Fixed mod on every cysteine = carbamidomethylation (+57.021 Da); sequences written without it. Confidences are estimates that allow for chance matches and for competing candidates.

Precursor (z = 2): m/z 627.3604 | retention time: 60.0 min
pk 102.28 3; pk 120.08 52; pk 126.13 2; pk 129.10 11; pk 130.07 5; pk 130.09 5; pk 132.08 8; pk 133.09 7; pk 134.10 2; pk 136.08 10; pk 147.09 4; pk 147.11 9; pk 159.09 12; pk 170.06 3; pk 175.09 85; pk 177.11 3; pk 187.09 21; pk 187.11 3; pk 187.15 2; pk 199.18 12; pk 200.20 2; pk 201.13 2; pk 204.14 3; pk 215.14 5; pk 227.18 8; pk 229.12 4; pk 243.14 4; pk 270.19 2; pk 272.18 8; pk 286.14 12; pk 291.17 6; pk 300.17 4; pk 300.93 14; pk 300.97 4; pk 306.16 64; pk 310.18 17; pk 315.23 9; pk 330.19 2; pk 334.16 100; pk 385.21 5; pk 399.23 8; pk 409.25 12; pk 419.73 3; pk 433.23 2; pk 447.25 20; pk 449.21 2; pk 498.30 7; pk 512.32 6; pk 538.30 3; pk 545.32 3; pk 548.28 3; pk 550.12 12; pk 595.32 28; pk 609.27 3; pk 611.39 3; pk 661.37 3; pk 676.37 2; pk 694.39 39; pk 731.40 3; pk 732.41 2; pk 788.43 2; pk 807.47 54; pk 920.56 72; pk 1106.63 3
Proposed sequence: FWIIVGEVYK
Estimated confidence: very high
Modified residues: none; Precursor mass error: +16.5 ppm; Bond coverage: 8 of 9; Protein: ABC transporter permease (RAK27_06870, A0AAW9K3U4); Organism: Carnobacterium maltaromaticum; Precursor neutral mass: 1252.706 Da
Identified fragments: 120.08 is imm(F), 129.10 is y1-H2O, 130.09 is y1-NH3, 136.08 is imm(Y), 147.11 is y1, 159.09 is imm(W), 199.18 is internal II-CO, 201.13 is internal EV-CO, 227.18 is internal II, 229.12 is internal EV, 270.19 is internal IVG, 272.18 is internal WI-CO, 286.14 is internal VGE, 300.17 is internal WI, 306.16 is a2, 310.18 is y2, 334.16 is b2, 385.21 is internal VGEV, 399.23 is internal IVGE, 409.25 is y3, 447.25 is b3, 449.21 is internal GEVY, 595.32 is y5, 694.39 is y6, 807.47 is y7, 920.56 is y8, 1106.63 is y9

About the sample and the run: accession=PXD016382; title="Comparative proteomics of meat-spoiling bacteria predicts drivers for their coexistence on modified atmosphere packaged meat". The sample: material: bacterial cells; medium: meat simulation medium; time: exponential growth phase. Digestion was done with trypsin. Acquisition: HCD on Q Exactive HF-X.